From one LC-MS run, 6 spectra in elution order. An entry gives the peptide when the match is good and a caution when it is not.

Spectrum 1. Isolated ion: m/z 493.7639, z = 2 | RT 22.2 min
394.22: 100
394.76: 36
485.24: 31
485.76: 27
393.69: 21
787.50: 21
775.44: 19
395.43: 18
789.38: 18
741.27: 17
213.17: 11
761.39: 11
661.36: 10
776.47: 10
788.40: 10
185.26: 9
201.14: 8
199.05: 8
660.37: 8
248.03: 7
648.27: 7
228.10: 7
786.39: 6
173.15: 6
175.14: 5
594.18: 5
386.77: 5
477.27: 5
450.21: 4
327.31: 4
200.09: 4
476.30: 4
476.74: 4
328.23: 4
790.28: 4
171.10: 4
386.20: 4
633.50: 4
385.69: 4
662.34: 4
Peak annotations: no assignments
Call: not identified
Measured neutral mass: 985.513 Da

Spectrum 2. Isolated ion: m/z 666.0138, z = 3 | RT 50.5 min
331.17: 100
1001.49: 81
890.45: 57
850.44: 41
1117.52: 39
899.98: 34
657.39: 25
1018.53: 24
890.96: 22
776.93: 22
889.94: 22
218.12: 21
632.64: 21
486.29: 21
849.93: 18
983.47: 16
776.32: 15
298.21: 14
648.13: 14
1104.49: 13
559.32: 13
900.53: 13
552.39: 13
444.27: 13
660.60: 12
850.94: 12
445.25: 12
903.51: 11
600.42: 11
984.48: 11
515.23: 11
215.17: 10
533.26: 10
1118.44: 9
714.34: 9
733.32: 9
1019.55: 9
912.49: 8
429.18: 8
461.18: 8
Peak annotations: no assignments
Call: unassigned
Measured neutral mass: 1995.020 Da

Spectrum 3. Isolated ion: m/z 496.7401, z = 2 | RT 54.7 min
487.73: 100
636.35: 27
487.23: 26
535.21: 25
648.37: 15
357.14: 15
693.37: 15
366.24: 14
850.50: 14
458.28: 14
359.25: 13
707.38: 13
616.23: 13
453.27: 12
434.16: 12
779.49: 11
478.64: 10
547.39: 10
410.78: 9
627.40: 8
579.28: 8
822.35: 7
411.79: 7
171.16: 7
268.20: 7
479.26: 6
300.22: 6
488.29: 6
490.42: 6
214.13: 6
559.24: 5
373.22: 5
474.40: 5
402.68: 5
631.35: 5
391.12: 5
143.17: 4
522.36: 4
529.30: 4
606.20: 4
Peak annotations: no assignments
Call: no peptide assigned
Measured neutral mass: 991.466 Da

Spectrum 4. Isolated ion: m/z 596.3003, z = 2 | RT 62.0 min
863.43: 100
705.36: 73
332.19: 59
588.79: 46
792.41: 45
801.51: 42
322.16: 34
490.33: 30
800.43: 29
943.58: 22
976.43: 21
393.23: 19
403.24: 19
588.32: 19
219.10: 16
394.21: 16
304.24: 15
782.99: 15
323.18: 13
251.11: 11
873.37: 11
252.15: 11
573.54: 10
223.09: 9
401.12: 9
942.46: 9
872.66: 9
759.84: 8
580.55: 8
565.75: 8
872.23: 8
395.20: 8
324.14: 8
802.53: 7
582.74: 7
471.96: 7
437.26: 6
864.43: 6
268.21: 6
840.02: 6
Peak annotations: no assignments
Call: not identified
Measured neutral mass: 1190.586 Da

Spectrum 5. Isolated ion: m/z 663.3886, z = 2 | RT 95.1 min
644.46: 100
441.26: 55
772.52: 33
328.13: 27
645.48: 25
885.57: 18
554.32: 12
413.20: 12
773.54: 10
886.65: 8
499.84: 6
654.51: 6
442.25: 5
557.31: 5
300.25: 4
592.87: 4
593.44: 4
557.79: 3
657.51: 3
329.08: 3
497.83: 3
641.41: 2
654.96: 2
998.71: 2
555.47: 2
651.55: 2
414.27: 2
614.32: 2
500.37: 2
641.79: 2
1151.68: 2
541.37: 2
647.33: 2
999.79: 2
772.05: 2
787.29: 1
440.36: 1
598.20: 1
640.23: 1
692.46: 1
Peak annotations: no assignments
Call: unassigned
Measured neutral mass: 1324.763 Da

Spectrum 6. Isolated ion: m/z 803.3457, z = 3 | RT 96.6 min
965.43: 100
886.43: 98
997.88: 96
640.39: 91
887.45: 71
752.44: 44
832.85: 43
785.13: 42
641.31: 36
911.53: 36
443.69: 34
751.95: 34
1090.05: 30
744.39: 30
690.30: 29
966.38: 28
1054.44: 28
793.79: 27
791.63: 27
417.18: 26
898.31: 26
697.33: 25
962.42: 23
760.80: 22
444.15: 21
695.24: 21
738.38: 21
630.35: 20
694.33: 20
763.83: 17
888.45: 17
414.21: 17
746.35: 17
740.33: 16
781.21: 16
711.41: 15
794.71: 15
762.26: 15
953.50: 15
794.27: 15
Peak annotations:
- y8+, 953.50
- y15++, 832.85
- y17++, 962.42
- y18++, 997.88
- y19++, 1054.44
- y20+++, 746.35
- b4+, 414.21
- b7+, 744.39
- b15++, 763.83
- y13-H2O++, 738.38
- y16++ or b9-NH3+, 898.31
Call: DGQIAQMGNQMSHGAGFDAWMR (very likely)
Formula: C100H150N32O32S3 | Protein: enoyl-[acyl-carrier-protein] reductase (AB1Y20_004257, A0AB34J974) | Protein positions: 101-122 | Protein's organism: Prymnesium parvum | Measured neutral mass: 2407.015 Da

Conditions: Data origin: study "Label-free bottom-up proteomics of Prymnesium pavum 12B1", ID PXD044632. Source organism: Prymnesium parvum. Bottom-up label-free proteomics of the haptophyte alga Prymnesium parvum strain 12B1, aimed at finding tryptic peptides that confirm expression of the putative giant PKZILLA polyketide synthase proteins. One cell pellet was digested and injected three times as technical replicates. Sample conditions: strain: 12B1; material: lyophilized cell pellet; extract: tryptic peptides (urea/SDS lysate). The protein sample was treated with trypsin for digestion. The peptide ions were fragmented by CID; the mass spectrometer was Orbitrap Fusion. Fragment masses are of low resolution, good to about 0.5 m/z.